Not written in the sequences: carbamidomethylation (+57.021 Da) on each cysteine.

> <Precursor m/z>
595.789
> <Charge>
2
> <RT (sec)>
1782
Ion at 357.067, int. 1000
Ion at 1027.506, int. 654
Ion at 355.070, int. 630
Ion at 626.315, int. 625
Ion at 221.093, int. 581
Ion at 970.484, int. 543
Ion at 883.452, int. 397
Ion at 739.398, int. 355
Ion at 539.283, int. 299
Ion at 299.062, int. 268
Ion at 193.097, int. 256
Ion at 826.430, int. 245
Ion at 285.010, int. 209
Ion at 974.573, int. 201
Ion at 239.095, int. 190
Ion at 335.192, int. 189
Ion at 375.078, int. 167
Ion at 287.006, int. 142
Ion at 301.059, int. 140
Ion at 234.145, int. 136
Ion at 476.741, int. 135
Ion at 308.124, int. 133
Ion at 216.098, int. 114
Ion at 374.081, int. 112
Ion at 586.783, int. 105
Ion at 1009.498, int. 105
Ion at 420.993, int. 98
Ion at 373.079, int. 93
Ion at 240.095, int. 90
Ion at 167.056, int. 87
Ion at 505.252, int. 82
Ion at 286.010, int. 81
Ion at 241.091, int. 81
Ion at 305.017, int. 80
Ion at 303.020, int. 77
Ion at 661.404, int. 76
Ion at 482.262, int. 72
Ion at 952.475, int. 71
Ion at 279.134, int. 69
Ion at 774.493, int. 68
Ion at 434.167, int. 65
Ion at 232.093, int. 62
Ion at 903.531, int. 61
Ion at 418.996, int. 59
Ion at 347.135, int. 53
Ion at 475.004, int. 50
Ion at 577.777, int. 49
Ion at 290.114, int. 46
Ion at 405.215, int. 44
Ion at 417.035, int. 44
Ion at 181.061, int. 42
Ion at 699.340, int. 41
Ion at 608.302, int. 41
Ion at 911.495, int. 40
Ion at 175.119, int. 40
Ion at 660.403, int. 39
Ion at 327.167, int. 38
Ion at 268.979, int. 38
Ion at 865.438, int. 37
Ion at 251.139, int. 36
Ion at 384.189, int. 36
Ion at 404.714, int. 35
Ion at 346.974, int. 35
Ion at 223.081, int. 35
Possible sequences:
- YGSGSLSGFTSK (near certain)
Calculated mass: 1189.5615 Da | Backbone bonds with an ion: 10 of 11 | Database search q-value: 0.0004 | Neutral mass: 1189.563 Da
Fragment annotation:
234.145,y2
335.192,y3
482.262,y4
539.283,y5
626.315,y6
739.398,y7
826.430,y8
883.452,y9
970.484,y10
1027.506,y11
221.093,b2
308.124,b3
608.302,y6-H2O
404.714,y8-H2O++
865.438,y9-H2O
952.475,y10-H2O
476.741,y10-H2O++
1009.498,y11-H2O
505.252,y11-H2O++
290.114,b3-H2O
347.135,b4-H2O
434.167,b5-H2O
193.097,a2
586.783,precursor-H2O++
232.093,int SGS
405.215,int LSGF

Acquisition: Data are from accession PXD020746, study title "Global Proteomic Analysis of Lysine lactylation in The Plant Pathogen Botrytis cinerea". Proteolysis: trypsin. Instrument: Q Exactive HF (fragmentation by HCD).